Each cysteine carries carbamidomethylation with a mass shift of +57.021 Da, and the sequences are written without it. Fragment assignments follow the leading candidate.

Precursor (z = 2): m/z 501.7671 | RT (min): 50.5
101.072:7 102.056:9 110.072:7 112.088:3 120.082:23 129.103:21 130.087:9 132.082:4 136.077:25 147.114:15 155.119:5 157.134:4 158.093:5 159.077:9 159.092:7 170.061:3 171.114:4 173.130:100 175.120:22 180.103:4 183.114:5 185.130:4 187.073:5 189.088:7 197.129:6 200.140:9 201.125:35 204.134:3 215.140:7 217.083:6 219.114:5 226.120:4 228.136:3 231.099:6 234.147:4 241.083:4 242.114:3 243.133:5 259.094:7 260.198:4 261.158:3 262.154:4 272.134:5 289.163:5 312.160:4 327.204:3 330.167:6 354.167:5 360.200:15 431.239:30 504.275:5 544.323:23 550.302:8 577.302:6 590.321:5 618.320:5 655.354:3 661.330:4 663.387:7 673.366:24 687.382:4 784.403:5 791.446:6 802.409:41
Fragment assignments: {"y1 +R": 175.120, "y2 +N": 289.163, "y3 +A": 360.200, "y4 +A": 431.239, "y5 +L": 544.323, "y6 +E": 673.366, "y7 +E": 802.409, "b2 +SL": 201.125, "b3 +E": 330.167, "y1-NH3": 158.093, "y2-NH3": 272.134, "y6-H2O": 655.354, "y7-H2O": 784.403, "b2-H2O": 183.114, "b3-H2O": 312.160, "a2": 173.130, "internal-LA-CO": 157.134, "internal-LA": 185.130, "internal-LE-CO": 215.140, "internal-EE-CO": 231.099, "internal-EE-H2O": 241.083, "internal-LE": 243.133, "internal-EE": 259.094, "imm(E)": 102.056, "imm(R-NH3)": 112.088}
ID: SLEELAANR - very strong, 99%
PTMs: none
Theoretical neutral mass: 1001.5142 Da
Precursor error: +5.5 ppm
Bond coverage: 7 of 8
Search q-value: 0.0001
From protein: Small ribosomal subunit protein uS5m (CAALFM_C110470WA, A0A1D8PEV9)
Protein positions: 314-322
Observed mass: 1001.520 Da
Order not fixed by the main ion series: S1-L2

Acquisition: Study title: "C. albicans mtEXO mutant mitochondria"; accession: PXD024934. The sample derives from Candida albicans. Conditions of this sample: material: isolated mitochondria; extract: FASP trypsin digest. The digesting enzyme was trypsin. MS instrument: LTQ Orbitrap Elite | fragmentation: HCD.